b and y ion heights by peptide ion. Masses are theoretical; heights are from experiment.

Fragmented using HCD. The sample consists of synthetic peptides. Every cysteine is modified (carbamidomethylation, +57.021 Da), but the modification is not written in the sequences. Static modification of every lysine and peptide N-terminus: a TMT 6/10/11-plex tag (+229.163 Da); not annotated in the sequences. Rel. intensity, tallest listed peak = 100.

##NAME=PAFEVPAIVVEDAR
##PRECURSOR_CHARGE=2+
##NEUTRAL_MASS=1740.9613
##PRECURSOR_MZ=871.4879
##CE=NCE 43
Product m/z,height [%],label
175.119,25,y1
246.156,100,y2
327.223,2,b1
361.183,10,y3
398.260,27,b2
490.226,2,y4
545.328,19,b3
589.294,3,y5
674.371,45,b4
688.362,2,y6
773.440,23,b5
801.446,1,y7
870.492,2,b6
941.529,10,b7
969.536,11,y9
1054.613,3,b8
1068.605,5,y10
1197.647,2,y11
1344.716,1,y12

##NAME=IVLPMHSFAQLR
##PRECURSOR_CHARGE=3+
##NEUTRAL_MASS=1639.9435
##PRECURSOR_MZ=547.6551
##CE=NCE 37
Product m/z,height [%],label
175.119,17,y1
288.203,3,y2
343.254,21,b1
416.262,3,y3
429.733,17,y7^2
442.323,50,b2
460.783,5,b6^2
487.299,12,y4
504.299,6,b7^2
543.779,2,y9^2
555.407,100,b3
613.352,2,b9^2
634.367,29,y5
652.460,10,b4
721.399,72,y6
783.500,43,b5
858.458,24,y7
989.499,7,y8
1086.551,7,y9

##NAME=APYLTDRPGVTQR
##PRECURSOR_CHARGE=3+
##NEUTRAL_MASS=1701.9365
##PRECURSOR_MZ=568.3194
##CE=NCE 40
Product m/z,height [%],label
175.119,67,y1
301.207,78,b1
303.178,17,y2
329.188,14,y6^2
398.260,9,b2
404.225,11,y3
407.238,58,y7^2
464.752,3,y8^2
503.294,4,y4
515.275,4,y9^2
523.795,16,b7^2
560.315,26,y5
561.323,76,b3
571.817,6,y10^2
572.322,3,b8^2
600.832,10,b9^2
650.367,9,b10^2
653.349,5,y11^2
657.368,100,y6
674.407,28,b4
700.890,6,b11^2
701.875,41,y12^2
764.920,12,b12^2
813.469,4,y7
890.482,20,b6
1029.544,5,y9
1200.657,5,b9

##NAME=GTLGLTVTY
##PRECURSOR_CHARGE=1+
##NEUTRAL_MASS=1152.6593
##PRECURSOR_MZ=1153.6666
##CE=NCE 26
Product m/z,height [%],label
287.192,3,b1
388.239,10,b2
501.323,24,b3
558.345,21,b4
671.429,58,b5
772.477,79,b6
871.545,100,b7
972.593,70,b8